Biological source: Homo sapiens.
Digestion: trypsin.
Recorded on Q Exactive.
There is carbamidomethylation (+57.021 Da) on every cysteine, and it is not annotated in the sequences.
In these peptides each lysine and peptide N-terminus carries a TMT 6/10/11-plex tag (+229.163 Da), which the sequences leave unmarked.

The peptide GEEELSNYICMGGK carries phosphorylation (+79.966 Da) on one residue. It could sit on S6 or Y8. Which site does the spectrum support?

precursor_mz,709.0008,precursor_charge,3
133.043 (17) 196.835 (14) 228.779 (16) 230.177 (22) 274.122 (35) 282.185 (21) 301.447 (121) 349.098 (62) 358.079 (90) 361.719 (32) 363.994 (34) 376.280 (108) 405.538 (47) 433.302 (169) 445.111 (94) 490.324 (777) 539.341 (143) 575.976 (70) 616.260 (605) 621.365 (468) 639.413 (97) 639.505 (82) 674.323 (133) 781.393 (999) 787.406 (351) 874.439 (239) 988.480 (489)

Take b6 at 874.439 and b7 at 988.480: this evidence fits Y8 and not S6. Y8 bears the modification, and the peptide is GEEELSNY[+79.9663]ICMGGK.

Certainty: confident
Peak labels:
376.280	y1
433.302	y2
490.324	y3
621.365	y4
781.393	y5
674.323	b4
787.406	b5
874.439	b6
988.480	b7
274.122	internal IC
133.043	C(cam) immonium